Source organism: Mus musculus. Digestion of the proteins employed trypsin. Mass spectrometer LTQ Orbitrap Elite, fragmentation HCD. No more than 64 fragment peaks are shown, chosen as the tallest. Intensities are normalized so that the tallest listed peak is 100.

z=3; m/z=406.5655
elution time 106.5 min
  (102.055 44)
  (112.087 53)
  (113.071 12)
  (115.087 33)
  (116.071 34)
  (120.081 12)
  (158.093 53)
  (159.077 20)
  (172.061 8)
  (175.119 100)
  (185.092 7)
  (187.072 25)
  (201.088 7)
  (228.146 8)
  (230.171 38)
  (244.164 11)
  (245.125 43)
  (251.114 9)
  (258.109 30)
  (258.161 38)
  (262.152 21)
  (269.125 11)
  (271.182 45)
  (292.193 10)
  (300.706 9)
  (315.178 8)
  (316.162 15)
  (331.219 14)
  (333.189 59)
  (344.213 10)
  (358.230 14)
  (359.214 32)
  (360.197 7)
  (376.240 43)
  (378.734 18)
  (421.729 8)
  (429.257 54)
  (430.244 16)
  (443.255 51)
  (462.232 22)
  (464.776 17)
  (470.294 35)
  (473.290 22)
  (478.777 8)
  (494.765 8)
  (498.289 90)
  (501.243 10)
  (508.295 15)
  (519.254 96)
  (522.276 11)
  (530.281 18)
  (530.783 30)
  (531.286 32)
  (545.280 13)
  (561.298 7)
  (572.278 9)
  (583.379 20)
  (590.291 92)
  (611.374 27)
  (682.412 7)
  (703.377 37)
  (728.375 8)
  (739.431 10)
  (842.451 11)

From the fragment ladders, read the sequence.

Precursor record: m/z 406.5655 | charge 3+ | neutral mass 1216.675 Da.

The y-ion series, read from the C-terminus, with a start of 19.018 (water plus a proton):
y1 175.119: +156.101 = R
y2 262.152: +87.033 = S
y3 333.189: +71.037 = A
y4 462.232: +129.043 = E
y5 519.254: +57.022 = G
y6 590.291: +71.037 = A
y7 703.377: +113.086 = L/I
From the last y ion to the intact peptide (MH+): 514.30 = maybe E + R, or V + W, after taking off the terminal +229.16; order not shown

These steps get as far as {514.30}LAGEASR, leaving the gaps open. L stands for leucine or isoleucine, which have the same mass.

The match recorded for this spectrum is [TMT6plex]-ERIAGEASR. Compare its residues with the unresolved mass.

514.30: [TMT6plex]-ER, 514.307 by calculation
Peptide mass: 1216.673 Da (calculated).

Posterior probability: 99%
Interpreted peaks: 175.119 = y1, 519.254 = y5, 590.291 = y6, 498.289 = b2-NH3, 333.189 = y3, 158.093 = y1-NH3, 112.087 = immonium R-NH3, 443.255 = b6^2, 102.055 = immonium E, 245.125 = y2-NH3, 258.161 = b2^2, 230.171 = tag ion, 703.377 = y7, 359.214 = b1, 258.109 = AGE internal, 611.374 = b3-NH3, 187.072 = GE internal, 462.232 = y4, 262.152 = y2, 159.077 = AS internal, 378.734 = b5^2, 430.244 = y8^2, 316.162 = y3-NH3, 331.219 = a1, 842.451 = y8-NH3, 739.431 = b5-NH3, 501.243 = y5-H2O, 572.278 = y6-H2O, 421.729 = y8-NH3^2, 478.777 = b7^2, 315.178 = y3-H2O, 682.412 = b4-NH3, 201.088 = EA internal